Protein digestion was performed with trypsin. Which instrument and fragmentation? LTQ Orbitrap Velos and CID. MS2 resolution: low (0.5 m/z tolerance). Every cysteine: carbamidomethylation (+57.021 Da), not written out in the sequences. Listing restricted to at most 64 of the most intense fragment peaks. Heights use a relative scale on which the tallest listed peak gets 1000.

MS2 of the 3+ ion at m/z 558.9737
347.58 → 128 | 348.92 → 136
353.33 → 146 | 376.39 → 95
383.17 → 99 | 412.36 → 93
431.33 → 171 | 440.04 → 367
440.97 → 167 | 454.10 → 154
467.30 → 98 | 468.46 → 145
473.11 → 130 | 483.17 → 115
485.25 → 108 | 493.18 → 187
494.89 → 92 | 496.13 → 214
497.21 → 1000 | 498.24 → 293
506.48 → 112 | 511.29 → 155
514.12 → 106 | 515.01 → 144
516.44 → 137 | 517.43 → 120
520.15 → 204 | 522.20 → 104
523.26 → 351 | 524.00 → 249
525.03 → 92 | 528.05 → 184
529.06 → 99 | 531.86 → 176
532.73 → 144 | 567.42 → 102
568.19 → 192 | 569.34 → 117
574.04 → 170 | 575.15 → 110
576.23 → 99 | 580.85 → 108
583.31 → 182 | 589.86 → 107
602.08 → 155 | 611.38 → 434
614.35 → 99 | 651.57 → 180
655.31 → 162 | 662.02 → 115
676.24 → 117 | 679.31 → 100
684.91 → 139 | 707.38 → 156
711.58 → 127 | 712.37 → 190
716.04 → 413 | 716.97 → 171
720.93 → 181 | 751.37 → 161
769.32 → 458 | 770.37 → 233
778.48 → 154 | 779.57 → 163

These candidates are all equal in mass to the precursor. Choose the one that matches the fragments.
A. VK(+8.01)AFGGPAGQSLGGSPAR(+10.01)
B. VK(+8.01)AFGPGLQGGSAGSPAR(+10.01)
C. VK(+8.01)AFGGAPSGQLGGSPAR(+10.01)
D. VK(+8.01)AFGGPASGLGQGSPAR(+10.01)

B fits best. b and y ions that find a matching peak: 10 for A, 14 for B, 12 for C and 12 for D.

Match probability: 99%
Peak assignments: y5+ 497.21, y6+ 568.19, y7+ 655.31, y8+ 712.37, y9+ 769.32, y14++ 611.38, y15++ 684.91, b5+ 511.29, b8+ 778.48, b13++ 589.86, b15++ 662.02, y5+ isotope 498.24, y9+ isotope 770.37